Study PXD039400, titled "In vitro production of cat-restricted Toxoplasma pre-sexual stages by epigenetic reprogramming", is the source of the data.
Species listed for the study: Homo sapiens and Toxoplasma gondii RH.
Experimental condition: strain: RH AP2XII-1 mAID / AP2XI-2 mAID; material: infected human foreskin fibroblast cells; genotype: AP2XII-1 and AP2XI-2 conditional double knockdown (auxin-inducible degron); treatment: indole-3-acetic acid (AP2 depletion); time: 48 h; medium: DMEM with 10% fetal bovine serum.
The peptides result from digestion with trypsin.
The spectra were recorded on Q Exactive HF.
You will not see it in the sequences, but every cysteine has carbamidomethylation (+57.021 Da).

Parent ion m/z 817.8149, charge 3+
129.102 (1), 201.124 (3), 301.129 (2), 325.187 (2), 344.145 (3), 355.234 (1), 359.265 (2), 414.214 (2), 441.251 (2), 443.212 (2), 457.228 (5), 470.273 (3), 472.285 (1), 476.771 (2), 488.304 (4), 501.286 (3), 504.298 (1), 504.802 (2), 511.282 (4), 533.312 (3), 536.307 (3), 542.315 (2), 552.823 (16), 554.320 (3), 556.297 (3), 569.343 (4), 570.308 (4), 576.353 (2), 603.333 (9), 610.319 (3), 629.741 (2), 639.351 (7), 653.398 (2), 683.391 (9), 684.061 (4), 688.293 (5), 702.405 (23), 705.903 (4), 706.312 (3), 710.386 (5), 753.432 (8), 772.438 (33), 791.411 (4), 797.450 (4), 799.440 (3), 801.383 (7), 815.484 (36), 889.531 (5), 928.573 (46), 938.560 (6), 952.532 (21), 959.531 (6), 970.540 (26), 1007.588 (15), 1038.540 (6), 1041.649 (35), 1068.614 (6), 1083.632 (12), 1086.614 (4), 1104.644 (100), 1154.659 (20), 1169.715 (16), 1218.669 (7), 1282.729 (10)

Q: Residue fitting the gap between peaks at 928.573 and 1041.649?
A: A residue mass of 113.084, that of leucine or isoleucine (L/I), matches the observed gap of 113.076.

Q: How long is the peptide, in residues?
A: It contains 22 residues.

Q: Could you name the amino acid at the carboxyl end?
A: K, lysine.

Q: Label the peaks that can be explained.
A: 359.265 [y3], 488.304 [y4], 603.333 [y5], 702.405 [y6], 815.484 [y7], 928.573 [y8], 1041.649 [y9], 1169.715 [y10], 501.286 [b4], 772.438 [b7], 970.540 [b9], 1083.632 [b10], 542.315 [b10²⁺], 1154.659 [b11], 1282.729 [b12], 705.903 [b13²⁺], 129.102 [y1-H2O], 576.353 [y10-H2O²⁺], 570.308 [b5-H2O], 683.391 [b6-H2O], 952.532 [b9-H2O], 476.771 [b9-H2O²⁺], 533.312 [b10-H2O²⁺], 753.432 [b14-H2O²⁺], 201.124 [internal LS], 344.145 [internal VDE], 355.234 [internal QLL], 443.212 [internal VDEV], 457.228 [internal LVDE]

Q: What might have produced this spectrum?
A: KQMLSIAPTLAQQLLLVDEVLK
Match confidence: 99%

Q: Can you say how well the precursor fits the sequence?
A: From the calculated m/z, 817.8133, an error of +1.9 ppm follows.

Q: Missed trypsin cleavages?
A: 1 found, after K1.

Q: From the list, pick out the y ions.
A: y3, y4, y5, y6, y7, y8, y9 and y10.

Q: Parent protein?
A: Putative TCP-1 chaperonin (BN1205_009820, B9PVE9, Toxoplasma gondii), residues 507 to 528.